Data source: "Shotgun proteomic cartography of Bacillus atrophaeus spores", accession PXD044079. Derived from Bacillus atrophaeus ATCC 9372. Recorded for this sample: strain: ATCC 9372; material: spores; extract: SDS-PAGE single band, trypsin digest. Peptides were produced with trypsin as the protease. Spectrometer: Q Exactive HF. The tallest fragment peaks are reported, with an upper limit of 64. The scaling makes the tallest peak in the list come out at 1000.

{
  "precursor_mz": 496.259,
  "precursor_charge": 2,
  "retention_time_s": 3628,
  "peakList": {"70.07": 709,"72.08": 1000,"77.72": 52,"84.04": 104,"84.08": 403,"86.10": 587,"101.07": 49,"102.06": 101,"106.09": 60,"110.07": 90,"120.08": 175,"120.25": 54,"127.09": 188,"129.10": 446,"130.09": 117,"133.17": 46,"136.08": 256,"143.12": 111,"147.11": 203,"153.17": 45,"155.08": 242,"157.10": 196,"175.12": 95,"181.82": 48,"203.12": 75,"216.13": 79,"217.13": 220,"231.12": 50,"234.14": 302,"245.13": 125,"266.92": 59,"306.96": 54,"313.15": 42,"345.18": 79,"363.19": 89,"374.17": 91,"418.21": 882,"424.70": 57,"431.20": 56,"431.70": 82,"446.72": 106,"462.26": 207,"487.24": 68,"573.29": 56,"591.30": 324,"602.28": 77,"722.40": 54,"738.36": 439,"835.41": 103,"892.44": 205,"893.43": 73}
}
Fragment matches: 147.11 = y1 +K, 234.14 = y2 +S, 363.19 = y3 +E, 462.26 = y4 +V, 591.30 = y5 +E, 738.36 = y6 +F, 835.41 = y7 +P, 418.21 = y7++, 892.44 = y8 +G, 446.72 = y8++, 157.10 = b2 +VG, 130.09 = y1-NH3, 216.13 = y2-H2O, 345.18 = y3-H2O, 573.29 = y5-H2O, 129.10 = a2, 127.09 = internal GP-CO, 155.08 = internal GP, 217.13 = internal PF-CO, 245.13 = internal PF, 374.17 = internal PFE, 602.28 = internal PFEVE, 70.07 = imm. P, 72.08 = imm. V, 84.04 = imm. E-H2O, 84.08 = imm. K-NH3, 102.06 = imm. E, 120.08 = imm. F
Match: VGPFEVESK
Estimated confidence: 99%
Also possible: none found
Formula: C45H70N10O15
Theoretical neutral mass: 990.5022 Da
Intensity explained: 77%
Cleavages seen: 8 of 8
Protein's organism: Bacillus atrophaeus
Residues the ladder does not order: none